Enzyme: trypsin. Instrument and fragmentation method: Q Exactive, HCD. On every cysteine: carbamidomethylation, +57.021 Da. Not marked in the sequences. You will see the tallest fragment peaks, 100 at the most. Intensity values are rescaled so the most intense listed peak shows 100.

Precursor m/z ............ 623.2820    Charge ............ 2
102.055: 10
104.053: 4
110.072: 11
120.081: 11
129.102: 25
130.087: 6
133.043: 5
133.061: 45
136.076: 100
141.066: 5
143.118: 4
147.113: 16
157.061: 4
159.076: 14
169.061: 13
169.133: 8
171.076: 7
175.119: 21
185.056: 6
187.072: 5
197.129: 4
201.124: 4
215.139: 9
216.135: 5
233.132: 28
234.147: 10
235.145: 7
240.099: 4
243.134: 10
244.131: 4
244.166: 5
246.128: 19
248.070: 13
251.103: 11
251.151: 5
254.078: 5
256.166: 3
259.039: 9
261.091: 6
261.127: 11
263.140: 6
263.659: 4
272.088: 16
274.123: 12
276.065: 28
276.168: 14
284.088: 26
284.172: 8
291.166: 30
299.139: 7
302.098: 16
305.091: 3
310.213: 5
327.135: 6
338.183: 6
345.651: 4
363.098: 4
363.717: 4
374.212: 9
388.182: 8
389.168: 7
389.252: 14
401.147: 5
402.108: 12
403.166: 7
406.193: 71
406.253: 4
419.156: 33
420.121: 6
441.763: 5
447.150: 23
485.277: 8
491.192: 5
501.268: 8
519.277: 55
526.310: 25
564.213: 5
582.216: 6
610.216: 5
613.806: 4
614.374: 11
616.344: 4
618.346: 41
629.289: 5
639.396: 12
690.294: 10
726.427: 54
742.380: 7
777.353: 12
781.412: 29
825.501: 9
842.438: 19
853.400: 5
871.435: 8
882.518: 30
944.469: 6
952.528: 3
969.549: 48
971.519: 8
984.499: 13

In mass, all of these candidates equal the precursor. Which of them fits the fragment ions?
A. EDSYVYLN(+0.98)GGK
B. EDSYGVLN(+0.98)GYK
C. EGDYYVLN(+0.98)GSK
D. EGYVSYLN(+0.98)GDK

The answer is C, EGDYYVLN(+0.98)GSK.

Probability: 0.90
Assignments: 136.076 -> immonium Y, 406.193 -> y4, 519.277 -> y5, 618.346 -> y6, 291.166 -> y3, 781.412 -> y7, 284.088 -> b3-H2O, 129.102 -> y1-H2O, 447.150 -> b4-H2O, 302.098 -> b3, 147.113 -> y1, 159.076 -> a2, 169.061 -> b2-H2O, 102.055 -> a1, 234.147 -> y2, 501.268 -> y5-H2O, 388.182 -> y4-H2O, 389.168 -> y4-NH3, 130.087 -> y1-NH3, 944.469 -> y8, 610.216 -> b5-H2O, 187.072 -> b2, 216.135 -> y2-H2O